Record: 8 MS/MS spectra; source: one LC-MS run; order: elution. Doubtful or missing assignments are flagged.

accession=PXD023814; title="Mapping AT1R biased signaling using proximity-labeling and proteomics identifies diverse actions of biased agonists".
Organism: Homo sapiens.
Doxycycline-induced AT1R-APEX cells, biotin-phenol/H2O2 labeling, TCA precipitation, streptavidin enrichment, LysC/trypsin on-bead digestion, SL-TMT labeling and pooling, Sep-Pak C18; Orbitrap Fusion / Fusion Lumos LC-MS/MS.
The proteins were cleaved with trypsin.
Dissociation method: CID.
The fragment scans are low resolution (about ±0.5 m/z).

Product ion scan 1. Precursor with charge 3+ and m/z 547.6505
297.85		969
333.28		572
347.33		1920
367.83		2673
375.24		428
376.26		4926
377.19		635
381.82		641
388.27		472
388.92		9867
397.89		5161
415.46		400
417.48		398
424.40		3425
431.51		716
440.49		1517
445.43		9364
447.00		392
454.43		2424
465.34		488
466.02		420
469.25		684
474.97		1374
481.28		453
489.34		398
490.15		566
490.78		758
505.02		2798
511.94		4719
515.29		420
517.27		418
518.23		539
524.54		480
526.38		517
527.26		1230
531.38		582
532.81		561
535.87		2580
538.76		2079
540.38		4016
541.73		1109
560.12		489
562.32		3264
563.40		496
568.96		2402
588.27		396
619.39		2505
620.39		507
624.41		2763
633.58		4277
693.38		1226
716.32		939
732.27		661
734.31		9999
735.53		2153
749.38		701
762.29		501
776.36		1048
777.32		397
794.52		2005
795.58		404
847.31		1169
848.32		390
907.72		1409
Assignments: 376.26 y1 +K(tmt), 562.32 y3 +GE, 619.39 y4 +G, 734.31 y5 +N(deam), 367.83 y5²⁺, 847.31 y6 +I, 424.40 y6²⁺, 474.97 y7²⁺ +T, 297.85 b3²⁺ +(tmt)-HIN, 693.38 b4 +V, 347.33 b4²⁺, 794.52 b5 +T, 397.89 b5²⁺, 907.72 b6 +I, 454.43 b6²⁺, 511.94 b7²⁺ +N(deam), 540.38 b8²⁺ +G, 568.96 b9²⁺ +G, 633.58 b10²⁺ +E, 776.36 b5-H2O, 388.92 b5-H2O²⁺, 445.43 b6-H2O²⁺, 624.41 b10-H2O²⁺, 541.73 prec-H2O³⁺, 377.19 y1+i, 563.40 y3+i, 620.39 y4+i, 777.32 b5-H2O+i, 795.58 b5+i, 848.32 y6+i
Proposed sequence: (tmt)-HINVTIN(deam)GGEK(tmt)
Confidence in the match: secure, 99%
Mods: a TMT 6/10/11-plex tag on the N-terminus, deamidation on N7 and a TMT 6/10/11-plex tag on K11 | Molecular formula: C66[13C]8H123N17[15N]2O22 | Calculated mass: 1639.9299 Da | Precursor error: -0.1 ppm | Backbone bonds with an ion: 8 of 10 | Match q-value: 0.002 | Measured neutral mass: 1639.930 Da | Stretches of unproven order: H1-N3

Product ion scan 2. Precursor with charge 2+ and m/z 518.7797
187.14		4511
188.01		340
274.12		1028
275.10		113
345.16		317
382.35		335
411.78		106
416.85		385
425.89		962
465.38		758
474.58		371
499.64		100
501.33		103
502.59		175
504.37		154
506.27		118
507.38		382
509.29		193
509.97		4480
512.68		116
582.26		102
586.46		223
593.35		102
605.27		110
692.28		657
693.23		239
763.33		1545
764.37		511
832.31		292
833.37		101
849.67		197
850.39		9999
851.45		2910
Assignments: 187.14 y2 +PA, 274.12 y3 +S, 763.33 b5, 850.39 b6 +S, 832.31 b6-H2O, 509.97 prec-H2O²⁺, 764.37 b5+i, 833.37 b6-H2O+i, 851.45 b6+i
Proposed sequence: (tmt)-DFTVASPA
Confidence in the match: secure, 98%
Mods: a TMT 6/10/11-plex tag on the N-terminus | Molecular formula: C44[13C]4H74N9[15N]O15 | Calculated mass: 1035.5440 Da | Precursor error: +0.8 ppm | Backbone bonds with an ion: 2 of 7 | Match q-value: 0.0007 | Measured neutral mass: 1035.545 Da | Termini: one end was not made by the enzyme | Stretches of unproven order: D1-A5, P7-A8

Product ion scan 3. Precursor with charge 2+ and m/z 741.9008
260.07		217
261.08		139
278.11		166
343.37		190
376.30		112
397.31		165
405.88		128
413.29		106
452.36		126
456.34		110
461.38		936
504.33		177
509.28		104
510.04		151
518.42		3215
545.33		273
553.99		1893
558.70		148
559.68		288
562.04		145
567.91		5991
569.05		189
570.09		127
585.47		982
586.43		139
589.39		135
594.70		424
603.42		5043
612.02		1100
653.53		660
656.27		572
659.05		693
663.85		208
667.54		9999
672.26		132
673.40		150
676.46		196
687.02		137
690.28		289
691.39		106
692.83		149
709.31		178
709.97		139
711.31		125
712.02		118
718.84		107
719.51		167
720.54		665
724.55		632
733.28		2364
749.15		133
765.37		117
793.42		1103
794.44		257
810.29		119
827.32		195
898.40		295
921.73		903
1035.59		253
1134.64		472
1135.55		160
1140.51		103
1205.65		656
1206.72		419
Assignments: 690.28 y6, 898.40 y8 +AH, 585.47 b3 +(tmt)-ILE, 656.27 b4 +A, 793.42 b5 +H, 461.38 b6²⁺ +Q, 1035.59 b7 +N, 518.42 b7²⁺, 1134.64 b8 +V, 567.91 b8²⁺, 1205.65 b9 +A, 603.42 b9²⁺, 667.54 b10²⁺ +Q, 260.07 y2-H2O, 545.33 y5-NH3, 586.43 b3+i, 691.39 y6+i, 794.44 b5+i, 1135.55 b8+i, 1206.72 b9+i
Proposed sequence: (tmt)-ILEAHQNVAQM
Confidence in the match: secure, 99%
Mods: a TMT 6/10/11-plex tag on the N-terminus | Molecular formula: C61[13C]4H108N17[15N]O19S | Calculated mass: 1481.7863 Da | Precursor error: +0.5 ppm | Backbone bonds with an ion: 8 of 10 | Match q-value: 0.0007 | Measured neutral mass: 1481.787 Da | Termini: one end was not made by the enzyme | Stretches of unproven order: I1-E3

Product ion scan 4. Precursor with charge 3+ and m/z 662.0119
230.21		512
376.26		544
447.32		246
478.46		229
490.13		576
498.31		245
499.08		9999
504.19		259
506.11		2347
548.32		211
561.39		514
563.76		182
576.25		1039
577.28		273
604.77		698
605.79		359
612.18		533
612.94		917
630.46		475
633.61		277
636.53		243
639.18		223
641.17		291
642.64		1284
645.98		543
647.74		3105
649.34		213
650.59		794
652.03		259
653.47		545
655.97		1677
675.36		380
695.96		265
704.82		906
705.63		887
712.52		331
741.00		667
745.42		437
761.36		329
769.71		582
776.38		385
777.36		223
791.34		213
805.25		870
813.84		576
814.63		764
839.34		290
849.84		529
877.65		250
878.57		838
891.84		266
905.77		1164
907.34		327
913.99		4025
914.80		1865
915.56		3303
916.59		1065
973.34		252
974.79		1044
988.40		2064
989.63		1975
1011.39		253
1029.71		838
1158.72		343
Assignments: 376.26 y1 +K(tmt), 504.19 y2 +Q, 561.39 y3 +G, 761.36 y5 +IS, 974.79 y7 +VN, 604.77 y9²⁺ +PD(na), 704.82 y11²⁺ +VT, 447.32 b2 +(tmt)-GC(cam), 576.25 b3 +E, 675.36 b4 +V, 776.38 b5 +T, 506.11 b7²⁺ +PD(na), 712.52 b11²⁺, 741.00 b12²⁺ +G, 805.25 b13²⁺ +Q, 630.46 y4-H2O, 548.32 a3, 577.28 b3+i, 777.36 b5+i
Proposed sequence: (tmt)-GC(cam)EVTPDVNISGQK(tmt), carrying a sodium ion in place of a proton (+21.982 Da) at an undetermined site
Confidence in the match: uncertain, 40%
Measured neutral mass: 1983.014 Da

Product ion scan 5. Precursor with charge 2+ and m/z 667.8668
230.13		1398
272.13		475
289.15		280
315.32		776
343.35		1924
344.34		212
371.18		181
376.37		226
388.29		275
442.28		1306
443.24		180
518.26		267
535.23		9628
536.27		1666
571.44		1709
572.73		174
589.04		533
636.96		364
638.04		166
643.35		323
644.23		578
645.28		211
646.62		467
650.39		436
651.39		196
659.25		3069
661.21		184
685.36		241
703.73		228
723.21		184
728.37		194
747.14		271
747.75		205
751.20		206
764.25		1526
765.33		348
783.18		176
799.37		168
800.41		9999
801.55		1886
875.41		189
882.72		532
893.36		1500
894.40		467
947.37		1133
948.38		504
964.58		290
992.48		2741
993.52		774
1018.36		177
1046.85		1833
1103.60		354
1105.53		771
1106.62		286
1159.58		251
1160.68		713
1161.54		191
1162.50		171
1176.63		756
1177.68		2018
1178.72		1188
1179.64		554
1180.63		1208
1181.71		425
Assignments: 289.15 y3 +GGR, 388.29 y4 +V, 535.23 y5 +F, 650.39 y6 +D, 764.25 y7 +N, 893.36 y8 +E, 992.48 y9 +V, 343.35 b1 +(tmt)-L, 442.28 b2 +V, 571.44 b3 +E, 685.36 b4 +N, 800.41 b5 +D, 947.37 b6 +F, 1046.85 b7 +V, 1103.60 b8 +G, 1160.68 b9 +G, 272.13 y3-NH3, 518.26 y5-NH3, 315.32 a1, 659.25 prec-H2O²⁺, 443.24 b2+i, 536.27 y5+i, 651.39 y6+i, 765.33 y7+i, 801.55 b5+i, 894.40 y8+i, 948.38 b6+i, 993.52 y9+i, 1161.54 b9+i
Proposed sequence: (tmt)-LVENDFVGGR
Confidence in the match: secure, 99%
Mods: a TMT 6/10/11-plex tag on the N-terminus | Molecular formula: C56[13C]4H96N15[15N]O18 | Calculated mass: 1333.7193 Da | Precursor error: -0.2 ppm | Backbone bonds with an ion: 9 of 9 | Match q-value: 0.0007 | Measured neutral mass: 1333.719 Da | Termini: one end was not made by the enzyme | Stretches of unproven order: none

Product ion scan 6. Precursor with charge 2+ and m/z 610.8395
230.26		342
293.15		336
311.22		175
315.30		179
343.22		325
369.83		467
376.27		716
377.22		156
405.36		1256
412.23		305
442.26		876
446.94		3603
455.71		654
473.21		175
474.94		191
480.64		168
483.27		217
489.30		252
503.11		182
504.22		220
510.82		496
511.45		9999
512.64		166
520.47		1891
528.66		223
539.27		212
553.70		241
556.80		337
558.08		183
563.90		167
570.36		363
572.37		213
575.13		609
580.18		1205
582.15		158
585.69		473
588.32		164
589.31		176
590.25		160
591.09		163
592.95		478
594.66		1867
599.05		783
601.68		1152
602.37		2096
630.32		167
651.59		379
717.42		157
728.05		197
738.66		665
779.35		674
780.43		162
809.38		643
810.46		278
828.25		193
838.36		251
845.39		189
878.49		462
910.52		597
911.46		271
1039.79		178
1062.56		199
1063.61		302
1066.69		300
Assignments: 412.23 y3 +TEY, 483.27 y4 +A, 779.35 y7 +PAQ, 442.26 b2 +(tmt)-VL, 539.27 b3 +P, 809.38 b6 +AQA, 910.52 b7 +T, 293.15 y2-H2O, 511.45 a3, 601.68 prec-H2O²⁺, 780.43 y7+i, 810.46 b6+i, 911.46 b7+i
Proposed sequence: (tmt)-VLPAQATEY
Confidence in the match: secure, 98%
Mods: a TMT 6/10/11-plex tag on the N-terminus | Molecular formula: C53[13C]4H90N11[15N]O17 | Calculated mass: 1219.6651 Da | Precursor error: -0.6 ppm | Backbone bonds with an ion: 5 of 8 | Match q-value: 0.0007 | Measured neutral mass: 1219.664 Da | Termini: one end was not made by the enzyme | Stretches of unproven order: V1-L2, A4-Q5, E8-Y9

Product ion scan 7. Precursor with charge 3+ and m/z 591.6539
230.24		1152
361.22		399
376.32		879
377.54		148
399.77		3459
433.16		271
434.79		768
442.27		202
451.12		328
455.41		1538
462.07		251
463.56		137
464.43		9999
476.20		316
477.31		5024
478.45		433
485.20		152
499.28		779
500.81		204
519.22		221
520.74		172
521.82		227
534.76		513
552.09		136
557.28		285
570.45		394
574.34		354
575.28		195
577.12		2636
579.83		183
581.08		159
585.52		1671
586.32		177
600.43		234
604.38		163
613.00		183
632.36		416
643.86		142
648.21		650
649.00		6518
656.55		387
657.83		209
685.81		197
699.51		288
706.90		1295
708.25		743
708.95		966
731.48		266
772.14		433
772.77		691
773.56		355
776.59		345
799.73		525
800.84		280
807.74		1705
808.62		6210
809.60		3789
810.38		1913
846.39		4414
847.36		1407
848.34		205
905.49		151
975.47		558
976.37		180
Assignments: 376.32 y1 +K(tmt), 477.31 y2 +T, 776.59 y5 +AID, 464.43 y6²⁺ +E(na), 521.82 y7²⁺ +D, 656.55 y10²⁺ +GLV, 706.90 y11²⁺ +T, 361.22 b1 +(tmt)-M, 519.22 b3 +TG, 632.36 b4 +L, 731.48 b5 +V, 846.39 b6 +D, 499.28 b7²⁺ +E(na), 534.76 b8²⁺ +A, 649.00 b10²⁺ +ID, 699.51 b11²⁺ +T, 574.34 y3-H2O, 455.41 y6-H2O²⁺, 478.45 y2+i, 847.36 b6+i
Proposed sequence: (tmt)-MTGLVDEAIDTK(tmt) with a sodium ion in place of a proton (+21.982 Da); the site is not settled
Confidence in the match: probable, 90%
Measured neutral mass: 1771.940 Da

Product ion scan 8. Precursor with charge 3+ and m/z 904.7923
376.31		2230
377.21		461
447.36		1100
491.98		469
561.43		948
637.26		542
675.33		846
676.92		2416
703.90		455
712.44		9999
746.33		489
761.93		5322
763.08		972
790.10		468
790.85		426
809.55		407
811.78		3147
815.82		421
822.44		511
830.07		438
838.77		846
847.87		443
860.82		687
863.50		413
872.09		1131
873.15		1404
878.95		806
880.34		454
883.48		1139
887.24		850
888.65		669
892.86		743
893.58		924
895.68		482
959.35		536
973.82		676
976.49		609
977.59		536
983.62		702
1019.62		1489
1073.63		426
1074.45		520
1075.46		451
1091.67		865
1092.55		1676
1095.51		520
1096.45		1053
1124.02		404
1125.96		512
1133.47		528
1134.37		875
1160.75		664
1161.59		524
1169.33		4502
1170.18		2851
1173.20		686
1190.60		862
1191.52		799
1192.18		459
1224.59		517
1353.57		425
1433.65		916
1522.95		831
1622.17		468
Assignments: 376.31 y1 +K(tmt), 447.36 y2 +A, 561.43 y3 +N, 675.33 y4 +N, 746.33 y5 +A, 976.49 y7 +DD, 1091.67 y8 +D, 1190.60 y9 +V, 983.62 b6, 1096.45 b7 +L, 1224.59 b8 +Q, 676.92 b9²⁺ +Q, 712.44 b10²⁺ +A, 1522.95 b11 +V, 761.93 b11²⁺, 811.78 b12²⁺ +V, 1019.62 b16²⁺, 1133.47 b18²⁺ +NN, 1169.33 b19²⁺ +A, 1073.63 y8-H2O, 1074.45 y8-NH3, 377.21 y1+i, 1075.46 y8-NH3+i, 1191.52 y9+i
Proposed sequence: (tmt)-Q(deam)FYDQALQQAVVDDDANNAK(tmt)
Confidence in the match: uncertain, 45%
Competing matches: (tmt)-QFYDQ(deam)ALQQAVVDDDANNAK(tmt) (outside chance, 25%); (tmt)-QFYDQALQ(deam)QAVVDDDANNAK(tmt) (outside chance, 20%)
Same sequence; the site is what is uncertain.
Measured neutral mass: 2711.355 Da